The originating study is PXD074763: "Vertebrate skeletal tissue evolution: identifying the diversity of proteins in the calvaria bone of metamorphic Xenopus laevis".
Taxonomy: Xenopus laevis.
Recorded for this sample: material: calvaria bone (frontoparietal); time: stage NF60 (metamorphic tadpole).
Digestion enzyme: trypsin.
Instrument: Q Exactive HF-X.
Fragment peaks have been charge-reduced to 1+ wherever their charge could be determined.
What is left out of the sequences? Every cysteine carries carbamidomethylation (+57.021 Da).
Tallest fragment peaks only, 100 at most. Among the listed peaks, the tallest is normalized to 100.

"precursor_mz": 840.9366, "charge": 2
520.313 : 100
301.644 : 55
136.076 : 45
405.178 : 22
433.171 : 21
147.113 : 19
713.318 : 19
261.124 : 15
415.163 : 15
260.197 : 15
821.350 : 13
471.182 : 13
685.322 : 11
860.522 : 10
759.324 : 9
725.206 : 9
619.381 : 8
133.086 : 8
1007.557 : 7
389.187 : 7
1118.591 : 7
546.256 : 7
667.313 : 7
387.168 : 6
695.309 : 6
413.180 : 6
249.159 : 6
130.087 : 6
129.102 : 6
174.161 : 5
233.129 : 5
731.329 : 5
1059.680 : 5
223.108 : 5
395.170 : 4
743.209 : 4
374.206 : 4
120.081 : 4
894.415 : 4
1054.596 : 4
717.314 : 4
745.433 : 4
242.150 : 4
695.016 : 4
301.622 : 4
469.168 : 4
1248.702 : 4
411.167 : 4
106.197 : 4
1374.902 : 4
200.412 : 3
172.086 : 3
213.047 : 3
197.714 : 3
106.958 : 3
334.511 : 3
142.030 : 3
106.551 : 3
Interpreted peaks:
147.11 y1 +K
260.20 y2 +I
520.31 y4 +PY
619.38 y5 +V
860.52 y7 +LQ
1007.56 y8 +M(ox)
1248.70 y10 +LQ
433.17 b4
546.26 b5 +L
821.35 b7 +QM(ox)
129.10 y1-H2O
130.09 y1-NH3
1118.59 y9-NH3
415.16 b4-H2O
405.18 a4
233.13 internal PY-CO
242.15 internal LQ
261.12 internal PY
374.21 internal PYI
389.19 internal LQM(ox)
136.08 imm(Y)
Top hit: (pyro)-QASYLQM(ox)LQVPYIK [very strong, 99%]
Modifications: cyclisation to pyroglutamate on the N-terminus and oxidation on M7 | Monoisotopic mass: 1679.8593 Da | Matched intensity: 58% | Protein: coagulation factor Xa (f10.L, Q6PAG2) | Residues: 364-377 | Species: Xenopus laevis | Precursor neutral mass: 1679.859 Da | Order not fixed by the main ion series: Q1-Y4, L8-Q9, P11-Y12